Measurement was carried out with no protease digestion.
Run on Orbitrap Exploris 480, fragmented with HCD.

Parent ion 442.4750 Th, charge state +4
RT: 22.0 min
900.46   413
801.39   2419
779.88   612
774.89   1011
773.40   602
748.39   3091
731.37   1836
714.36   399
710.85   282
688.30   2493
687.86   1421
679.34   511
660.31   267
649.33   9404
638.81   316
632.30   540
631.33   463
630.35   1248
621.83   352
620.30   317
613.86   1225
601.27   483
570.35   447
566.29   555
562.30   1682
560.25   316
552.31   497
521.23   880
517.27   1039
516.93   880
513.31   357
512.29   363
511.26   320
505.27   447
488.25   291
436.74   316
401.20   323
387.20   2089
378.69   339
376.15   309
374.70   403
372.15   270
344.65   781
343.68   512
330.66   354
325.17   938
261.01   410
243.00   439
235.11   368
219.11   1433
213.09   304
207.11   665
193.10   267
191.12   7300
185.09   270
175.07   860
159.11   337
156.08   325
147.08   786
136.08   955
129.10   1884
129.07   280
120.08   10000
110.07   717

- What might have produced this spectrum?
  AFSSDNRQIVSGSRDK, 99%

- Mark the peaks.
  120.08 = immonium F | 129.10 = y1-H2O | 147.08 = internal SS-CO | 175.07 = internal SS | 191.12 = a2 | 207.11 = internal FS-CO | 219.11 = b2 | 235.11 = internal FS | 325.17 = y6++ | 374.70 = y7++ | 488.25 = y4-NH3 | 505.27 = y4 | 512.29 = internal NRQI | 516.93 = y14+++ | 517.27 = y14+++ 13C | 562.30 = y5 | 621.83 = y11-NH3++ | 630.35 = y11++ | 632.30 = y6-NH3 | 649.33 = y6 | 679.34 = y12-NH3++ | 687.86 = y12++ | 731.37 = y13++ | 748.39 = y7 | 774.89 = y14++

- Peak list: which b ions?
  b2.

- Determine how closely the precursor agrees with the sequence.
  The calculated m/z comes out at 442.4750, for an error of +0.1 ppm.

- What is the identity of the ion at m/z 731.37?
  m/z 731.37: y13++, the last 13 residues (SDNRQIVSGSRDK), charge 2+.